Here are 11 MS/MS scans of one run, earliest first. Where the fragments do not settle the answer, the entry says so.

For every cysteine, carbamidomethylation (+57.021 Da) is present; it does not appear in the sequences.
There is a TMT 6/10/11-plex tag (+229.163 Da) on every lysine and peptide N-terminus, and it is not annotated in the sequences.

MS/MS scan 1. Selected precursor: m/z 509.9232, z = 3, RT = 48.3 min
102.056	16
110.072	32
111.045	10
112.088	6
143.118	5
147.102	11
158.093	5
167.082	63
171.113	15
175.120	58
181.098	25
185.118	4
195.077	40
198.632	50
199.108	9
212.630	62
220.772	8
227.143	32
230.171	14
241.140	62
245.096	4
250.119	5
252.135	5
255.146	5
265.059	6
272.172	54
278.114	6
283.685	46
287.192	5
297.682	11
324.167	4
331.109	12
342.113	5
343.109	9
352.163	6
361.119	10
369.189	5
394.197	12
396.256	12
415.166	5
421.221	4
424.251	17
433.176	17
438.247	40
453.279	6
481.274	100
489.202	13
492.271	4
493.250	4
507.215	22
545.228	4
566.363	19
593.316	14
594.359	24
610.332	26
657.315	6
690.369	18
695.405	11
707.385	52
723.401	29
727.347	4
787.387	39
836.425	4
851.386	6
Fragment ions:
| m/z | ion |
|---|---|
| 175.120 | y1 +R |
| 272.172 | y2 +P |
| 287.192 | b1 +G |
| 424.251 | b2 +H |
| 212.630 | b2^2 |
| 481.274 | b3 +G |
| 241.140 | b3^2 |
| 594.359 | b4 +L |
| 297.682 | b4^2 |
| 723.401 | b5 +E |
| 158.093 | y1-NH3 |
| 255.146 | y2-NH3 |
| 438.247 | y4-H3PO4 |
| 610.332 | y6-H3PO4 |
| 707.385 | y7-H3PO4 |
| 836.425 | y8-H3PO4 |
| 396.256 | a2 |
| 453.279 | a3 |
| 566.363 | a4 |
| 695.405 | a5 |
| 143.118 | int GL-CO |
| 171.113 | int GL |
| 181.098 | int PT-H2O |
| 199.108 | int PT |
| 265.059 | int PS(ph) |
| 102.056 | E immonium |
| 110.072 | H immonium |
| 112.088 | R-NH3 immonium |
| 230.171 | whole tag |
Potential peptides:
- GHGLEPTAPS(ph)PR (confidence 95%)
PTMs: phosphorylation on S10 | Calculated monoisotopic mass: 1526.7445 Da | Explained intensity: 59% | Protein's organism: Mus musculus

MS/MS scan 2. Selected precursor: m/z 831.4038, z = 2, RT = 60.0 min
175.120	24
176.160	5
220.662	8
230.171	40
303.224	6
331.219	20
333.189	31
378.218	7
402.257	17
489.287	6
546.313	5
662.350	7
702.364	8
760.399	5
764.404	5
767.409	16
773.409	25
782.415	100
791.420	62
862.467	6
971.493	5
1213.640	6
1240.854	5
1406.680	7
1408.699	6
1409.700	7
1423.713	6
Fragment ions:
| m/z | ion |
|---|---|
| 175.120 | y1 +R |
| 333.189 | y3 +GT |
| 662.350 | y6 +SLE |
| 862.467 | y8 +VT |
| 331.219 | b1 +T |
| 402.257 | b2 +A |
| 489.287 | b3 +S |
| 546.313 | b4 +G |
| 702.364 | b6-H3PO4 |
| 303.224 | a1 |
| 782.415 | p-H3PO4^2 |
| 230.171 | whole tag |
Potential peptides:
- TASGSS(ph)VTSLEGTR (confidence 50%)
- TASGS(ph)SVTSLEGTR (confidence 45%)
Positional isomers that this scan does not fully resolve.
Protein's organism: Mus musculus

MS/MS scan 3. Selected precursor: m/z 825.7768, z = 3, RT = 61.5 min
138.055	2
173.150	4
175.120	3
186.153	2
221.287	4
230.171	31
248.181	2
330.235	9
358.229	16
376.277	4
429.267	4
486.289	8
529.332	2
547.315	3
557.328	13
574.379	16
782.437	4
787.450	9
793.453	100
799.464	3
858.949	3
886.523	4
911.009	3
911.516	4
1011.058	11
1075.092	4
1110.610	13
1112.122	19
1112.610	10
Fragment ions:
| m/z | ion |
|---|---|
| 376.277 | y1 +K |
| 574.379 | y3 +PT |
| 886.523 | y7 |
| 358.229 | b1 +Q |
| 429.267 | b2 +A |
| 486.289 | b3 +G |
| 557.328 | b4 +A |
| 782.437 | b6 +PQ |
| 911.009 | y16-H3PO4^2 |
| 330.235 | a1 |
| 529.332 | a4 |
| 230.171 | whole tag |
| 911.516 | y16-H3PO4^2 M+1 |
Potential peptides:
- QAGAPQATRQAS(ph)ISGPAPTK (confidence 55%)
- QAGAPQAT(ph)RQASISGPAPTK (confidence 30%)
- none of these (confidence 15%)
Positional isomers that this scan does not fully resolve.
Protein's organism: Mus musculus

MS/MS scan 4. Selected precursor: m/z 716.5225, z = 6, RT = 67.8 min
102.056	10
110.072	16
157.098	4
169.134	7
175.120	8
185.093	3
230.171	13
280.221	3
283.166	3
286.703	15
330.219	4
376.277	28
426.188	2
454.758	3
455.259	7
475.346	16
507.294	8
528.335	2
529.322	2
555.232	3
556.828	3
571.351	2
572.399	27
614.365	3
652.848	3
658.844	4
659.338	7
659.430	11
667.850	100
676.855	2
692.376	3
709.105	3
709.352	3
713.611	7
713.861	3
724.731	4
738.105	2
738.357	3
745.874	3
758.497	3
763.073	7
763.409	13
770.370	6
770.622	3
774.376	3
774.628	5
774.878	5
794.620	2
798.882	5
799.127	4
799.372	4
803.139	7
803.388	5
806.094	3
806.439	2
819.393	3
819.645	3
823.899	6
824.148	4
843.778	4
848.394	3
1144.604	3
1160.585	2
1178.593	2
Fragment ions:
| m/z | ion |
|---|---|
| 376.277 | y1 +K |
| 475.346 | y2 +V |
| 572.399 | y3 +P |
| 286.703 | y3^2 |
| 659.430 | y4 +S |
| 330.219 | y4^2 |
| 758.497 | y5 +V |
| 507.294 | b5^2 |
| 556.828 | b6^2 +V |
| 528.335 | b8^3 +LK |
| 571.351 | b9^3 +E |
| 614.365 | b10^3 +E |
| 724.731 | b13^3 +SED |
| 763.073 | b14^3 +D |
| 843.778 | b16^3 +QN |
| 102.056 | E immonium |
| 110.072 | H immonium |
| 230.171 | whole tag |
| 763.409 | b14^3 M+1 |
Potential peptides:
- KHSSDVLKEESEDDQNHS(ph)DEDNTEVSPVK (confidence 40%)
- KHSSDVLKEES(ph)EDDQNHSDEDNTEVSPVK (confidence 30%)
- KHSSDVLKEESEDDQNHSDEDNT(ph)EVSPVK (confidence 20%)
Positional isomers that this scan does not fully resolve.
Protein's organism: Mus musculus

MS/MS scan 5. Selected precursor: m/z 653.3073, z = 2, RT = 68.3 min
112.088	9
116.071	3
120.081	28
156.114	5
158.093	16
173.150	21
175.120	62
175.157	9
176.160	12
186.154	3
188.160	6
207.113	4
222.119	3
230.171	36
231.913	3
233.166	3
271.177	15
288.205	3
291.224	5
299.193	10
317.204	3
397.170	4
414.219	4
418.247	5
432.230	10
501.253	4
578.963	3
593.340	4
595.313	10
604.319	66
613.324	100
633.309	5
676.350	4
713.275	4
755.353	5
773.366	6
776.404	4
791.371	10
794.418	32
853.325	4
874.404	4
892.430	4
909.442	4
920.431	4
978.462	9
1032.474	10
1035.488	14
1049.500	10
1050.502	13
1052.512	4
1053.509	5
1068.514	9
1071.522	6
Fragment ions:
| m/z | ion |
|---|---|
| 175.120 | y1 +R |
| 288.205 | y2 +L |
| 593.340 | y5 +ASF |
| 794.418 | y7 +SN |
| 909.442 | y8 +D |
| 397.170 | b1 +S(ph) |
| 713.275 | b4 +DSN |
| 158.093 | y1-NH3 |
| 271.177 | y2-NH3 |
| 418.247 | y3-NH3 |
| 776.404 | y7-H2O |
| 892.430 | y8-NH3 |
| 414.219 | b2-H3PO4 |
| 501.253 | b3-H3PO4 |
| 773.366 | b6-H3PO4 |
| 853.325 | b6-H2O |
| 920.431 | b7-H3PO4 |
| 604.319 | p-H3PO4^2 |
| 112.088 | R-NH3 immonium |
| 120.081 | F immonium |
| 230.171 | whole tag |
Potential peptides:
- S(ph)DSNASFLR (confidence 90%)
- SDS(ph)NASFLR (confidence 5%)
Positional isomers that this scan does not fully resolve.
PTMs: phosphorylation on S1 | Calculated monoisotopic mass: 1304.5965 Da | Explained intensity: 50% | Protein's organism: Mus musculus

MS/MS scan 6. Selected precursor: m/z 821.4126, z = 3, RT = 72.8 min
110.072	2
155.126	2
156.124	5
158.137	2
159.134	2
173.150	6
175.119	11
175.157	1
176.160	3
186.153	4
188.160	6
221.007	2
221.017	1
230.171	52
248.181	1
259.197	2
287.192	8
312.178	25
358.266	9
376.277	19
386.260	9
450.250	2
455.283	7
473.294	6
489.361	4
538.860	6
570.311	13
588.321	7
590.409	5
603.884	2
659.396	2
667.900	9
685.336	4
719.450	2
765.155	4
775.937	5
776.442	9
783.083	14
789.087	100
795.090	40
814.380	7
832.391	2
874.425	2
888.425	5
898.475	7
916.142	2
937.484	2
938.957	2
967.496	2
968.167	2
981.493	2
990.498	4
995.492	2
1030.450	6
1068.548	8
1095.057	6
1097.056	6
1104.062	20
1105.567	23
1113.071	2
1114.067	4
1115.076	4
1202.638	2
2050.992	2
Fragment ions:
| m/z | ion |
|---|---|
| 376.277 | y1 +K |
| 489.361 | y2 +L |
| 590.409 | y3 +T |
| 719.450 | y4 +E |
| 538.860 | y5^2 +K |
| 667.900 | y7^2 +EE |
| 287.192 | b1 +G |
| 386.260 | b2 +V |
| 473.294 | b3 +S |
| 588.321 | b4 +D |
| 832.391 | b6 +ED |
| 659.396 | y7-NH3^2 |
| 455.283 | b3-H2O |
| 570.311 | b4-H2O |
| 814.380 | b6-H2O |
| 1030.450 | b8-H3PO4 |
| 259.197 | a1 |
| 358.266 | a2 |
| 230.171 | whole tag |
Potential peptides:
- GVSDEDT(ph)DEEKETLK (confidence 95%)
- GVS(ph)DEDTDEEKETLK (confidence 5%)
Positional isomers that this scan does not fully resolve.
PTMs: phosphorylation on T7 | Calculated monoisotopic mass: 2461.2081 Da | Explained intensity: 33% | Protein's organism: Mus musculus

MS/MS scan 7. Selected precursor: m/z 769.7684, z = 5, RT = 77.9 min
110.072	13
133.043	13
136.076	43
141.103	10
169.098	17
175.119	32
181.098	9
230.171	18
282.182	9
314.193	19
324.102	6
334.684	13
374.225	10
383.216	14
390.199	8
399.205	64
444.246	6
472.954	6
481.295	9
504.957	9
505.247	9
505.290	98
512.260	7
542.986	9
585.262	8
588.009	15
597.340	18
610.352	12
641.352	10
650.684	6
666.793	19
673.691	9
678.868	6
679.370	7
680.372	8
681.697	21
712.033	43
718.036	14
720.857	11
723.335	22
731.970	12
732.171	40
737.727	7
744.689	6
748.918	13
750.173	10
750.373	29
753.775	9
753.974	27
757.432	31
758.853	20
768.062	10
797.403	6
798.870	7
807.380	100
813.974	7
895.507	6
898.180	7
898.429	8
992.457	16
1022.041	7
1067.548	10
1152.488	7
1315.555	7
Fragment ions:
| m/z | ion |
|---|---|
| 175.119 | y1 +R |
| 383.216 | y3 +HA |
| 512.260 | y4 +E |
| 334.684 | y5^2 +R |
| 797.403 | y6 +E |
| 399.205 | y6^2 |
| 505.247 | y8^2 +PD |
| 585.262 | y9^2 +C |
| 666.793 | y10^2 +Y |
| 723.335 | y11^2 +L |
| 758.853 | y12^2 +A |
| 807.380 | y13^2 +P |
| 374.225 | b2 +SG |
| 314.193 | b4^2 +PR |
| 757.432 | b10^2 |
| 505.290 | b10^3 |
| 813.974 | b11^2 +I |
| 542.986 | b11^3 |
| 895.507 | b12^2 +Y |
| 597.340 | b12^3 |
| 650.684 | b13^3 +C |
| 744.689 | b15^3 +S(ph)D |
| 390.199 | y6-H2O^2 |
| 992.457 | y8-NH3 |
| 1152.488 | y9-NH3 |
| 1315.555 | y10-NH3 |
| 798.870 | y13-NH3^2 |
| 610.352 | b4-NH3 |
| 748.918 | b10-NH3^2 |
| 1067.548 | b15-H3PO4^2 |
| 750.173 | p-H3PO4^5 |
| 141.103 | int PA-CO |
| 169.098 | int PA |
| 282.182 | int PAL |
| 324.102 | int YC |
| 110.072 | H immonium |
| 133.043 | C(cam) immonium |
| 136.076 | Y immonium |
| 230.171 | whole tag |
| 750.373 | p-H3PO4^5 M+1 |
Potential peptides:
- SGPRPPYKGDIYCS(ph)DPALYCPDEREHAR (confidence 85%)
- SGPRPPYKGDIY(ph)CSDPALYCPDEREHAR (confidence 10%)
Positional isomers that this scan does not fully resolve.
PTMs: phosphorylation on S14 | Calculated monoisotopic mass: 3843.7904 Da | Explained intensity: 71% | Protein's organism: Mus musculus

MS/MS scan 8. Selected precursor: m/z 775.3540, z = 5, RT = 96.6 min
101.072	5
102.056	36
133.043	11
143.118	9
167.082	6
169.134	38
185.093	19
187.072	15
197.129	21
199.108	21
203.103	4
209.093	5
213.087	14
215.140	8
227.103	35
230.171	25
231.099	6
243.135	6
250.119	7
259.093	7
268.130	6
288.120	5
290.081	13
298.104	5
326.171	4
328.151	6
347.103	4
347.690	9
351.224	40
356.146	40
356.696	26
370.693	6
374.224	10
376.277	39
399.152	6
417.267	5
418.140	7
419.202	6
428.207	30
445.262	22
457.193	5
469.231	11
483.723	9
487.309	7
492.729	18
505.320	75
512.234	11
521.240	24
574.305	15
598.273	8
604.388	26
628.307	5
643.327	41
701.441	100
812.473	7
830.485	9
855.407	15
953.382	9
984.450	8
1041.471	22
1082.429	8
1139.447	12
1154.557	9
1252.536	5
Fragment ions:
| m/z | ion |
|---|---|
| 376.277 | y1 +K |
| 505.320 | y2 +E |
| 604.388 | y3 +V |
| 701.441 | y4 +P |
| 351.224 | y4^2 |
| 830.485 | y5 +E |
| 374.224 | b2 +GS |
| 445.262 | b3 +A |
| 574.305 | b4 +E |
| 953.382 | b7 +S(ph)PD |
| 1082.429 | b8 +E |
| 1139.447 | b9 +G |
| 1252.536 | b10 +I |
| 487.309 | y2-H2O |
| 812.473 | y5-H2O |
| 643.327 | b5-H3PO4 |
| 855.407 | b7-H3PO4 |
| 984.450 | b8-H3PO4 |
| 1041.471 | b9-H3PO4 |
| 1154.557 | b10-H3PO4 |
| 417.267 | a3 |
| 169.134 | int PV-CO |
| 185.093 | int PD-CO |
| 187.072 | int EG |
| 197.129 | int PV |
| 199.108 | int TP |
| 203.103 | int TT |
| 209.093 | int PE-H2O |
| 213.087 | int PD |
| 215.140 | int IT |
| 227.103 | int PE |
| 231.099 | int TE |
| 243.135 | int EL |
| 259.093 | int EE |
| 288.120 | int SAE |
| 290.081 | int EC |
| 326.171 | int EPV |
| 328.151 | int TPE |
| 347.103 | int GEC |
| 356.146 | int PEE |
| 399.152 | int PDEG |
| 418.140 | int CEQ |
| 457.193 | int TPEE |
| 469.231 | int PEEL |
| 512.234 | int PDEGI |
| 598.273 | int PEELE |
| 101.072 | Q immonium |
| 102.056 | E immonium |
| 133.043 | C(cam) immonium |
| 230.171 | whole tag |
Potential peptides:
- GSAES(ph)PDEGITTTEGEGECEQTPEELEPVEK (confidence 90%)
PTMs: phosphorylation on S5 | Calculated monoisotopic mass: 3871.7124 Da | Explained intensity: 84% | Protein's organism: Mus musculus

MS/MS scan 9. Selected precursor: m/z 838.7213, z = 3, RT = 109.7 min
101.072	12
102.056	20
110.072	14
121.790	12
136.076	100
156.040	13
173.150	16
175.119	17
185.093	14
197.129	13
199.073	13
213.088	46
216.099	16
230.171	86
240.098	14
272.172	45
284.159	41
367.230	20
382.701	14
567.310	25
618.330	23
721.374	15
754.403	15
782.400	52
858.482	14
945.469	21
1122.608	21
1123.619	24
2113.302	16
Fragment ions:
| m/z | ion |
|---|---|
| 175.119 | y1 +R |
| 272.172 | y2 +P |
| 367.230 | b1 +H |
| 567.310 | b3 +AE |
| 284.159 | b3^2 |
| 782.400 | b5 +SQ |
| 945.469 | b6 +Y |
| 382.701 | b5-H2O^2 |
| 754.403 | a5 |
| 185.093 | int PD-CO |
| 213.088 | int PD |
| 216.099 | int SQ |
| 101.072 | Q immonium |
| 102.056 | E immonium |
| 110.072 | H immonium |
| 136.076 | Y immonium |
| 230.171 | whole tag |
Potential peptides:
- HAESQYSSEPDS(ph)ELLM(ox)LPR (confidence 55%)
- HAESQYSS(ph)EPDSELLM(ox)LPR (confidence 15%)
- HAESQYS(ph)SEPDSELLM(ox)LPR (confidence 15%)
Positional isomers that this scan does not fully resolve.
Protein's organism: Mus musculus

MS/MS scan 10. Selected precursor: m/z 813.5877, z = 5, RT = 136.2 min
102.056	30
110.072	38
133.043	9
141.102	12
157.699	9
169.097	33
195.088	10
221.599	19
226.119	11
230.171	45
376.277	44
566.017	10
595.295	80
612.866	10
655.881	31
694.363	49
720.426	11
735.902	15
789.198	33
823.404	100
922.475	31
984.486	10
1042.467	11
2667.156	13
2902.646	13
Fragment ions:
| m/z | ion |
|---|---|
| 376.277 | y1 +K |
| 595.295 | b3 +YSD |
| 694.363 | b4 +V |
| 823.404 | b5 +E |
| 922.475 | b6 +V |
| 720.426 | y4-H3PO4 |
| 655.881 | y9-H3PO4^2 |
| 735.902 | y10-H3PO4^2 |
| 1042.467 | y16-NH3^2 |
| 141.102 | int PA-CO |
| 169.097 | int PA |
| 195.088 | int GH |
| 102.056 | E immonium |
| 110.072 | H immonium |
| 133.043 | C(cam) immonium |
| 230.171 | whole tag |
Potential peptides:
- YSDVEVPASVTGHSFASDGDSGTCSPLRHS(ph)FQK (confidence 60%)
- YSDVEVPASVTGHSFASDGDSGTCS(ph)PLRHSFQK (confidence 30%)
Positional isomers that this scan does not fully resolve.
Protein's organism: Mus musculus

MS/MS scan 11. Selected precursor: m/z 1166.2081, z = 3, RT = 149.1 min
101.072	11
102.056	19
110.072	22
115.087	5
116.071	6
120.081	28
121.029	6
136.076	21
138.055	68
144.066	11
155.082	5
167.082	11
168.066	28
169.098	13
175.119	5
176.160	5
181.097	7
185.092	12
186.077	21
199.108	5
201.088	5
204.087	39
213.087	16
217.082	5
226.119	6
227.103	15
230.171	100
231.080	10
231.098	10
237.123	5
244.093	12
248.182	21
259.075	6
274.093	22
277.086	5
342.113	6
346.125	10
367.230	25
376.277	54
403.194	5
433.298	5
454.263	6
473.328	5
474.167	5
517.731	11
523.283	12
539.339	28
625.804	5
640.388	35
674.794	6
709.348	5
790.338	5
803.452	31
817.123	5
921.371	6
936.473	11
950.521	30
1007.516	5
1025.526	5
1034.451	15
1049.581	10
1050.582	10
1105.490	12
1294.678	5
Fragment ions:
| m/z | ion |
|---|---|
| 376.277 | y1 +K |
| 539.339 | y2 +Y |
| 640.388 | y3 +T |
| 803.452 | y4 +Y |
| 950.521 | y5 +F |
| 1049.581 | y6 +V |
| 367.230 | b1 +H |
| 454.263 | b2 +S |
| 921.371 | b6 |
| 1034.451 | b7 +L |
| 517.731 | b7^2 |
| 1105.490 | b8 +A |
| 674.794 | b10^2 +NE |
| 523.283 | b3-H3PO4 |
| 709.348 | b5-H3PO4 |
| 936.473 | b7-H3PO4 |
| 1007.516 | b8-H3PO4 |
| 625.804 | b10-H3PO4^2 |
| 346.125 | int TED |
| 102.056 | E immonium |
| 110.072 | H immonium |
| 120.081 | F immonium |
| 136.076 | Y immonium |
| 230.171 | whole tag |
| 1050.582 | y6 M+1 |
Potential peptides:
- HSS(ph)ADNLANEM(ox)TYITETEDVFYTYK (confidence 95%)
- HS(ph)SADNLANEM(ox)TYITETEDVFYTYK (confidence 5%)
Positional isomers that this scan does not fully resolve.
PTMs: phosphorylation on S3 and oxidation on M11 | Calculated monoisotopic mass: 3495.5835 Da | Explained intensity: 54% | Protein's organism: Mus musculus

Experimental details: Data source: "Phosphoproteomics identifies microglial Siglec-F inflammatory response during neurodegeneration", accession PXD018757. Derived from Mus musculus. The sample: method: TMT labelled, phosphopeptide enrichment, LC-MS/MS. Proteolytic enzyme: trypsin. Frag. method: HCD.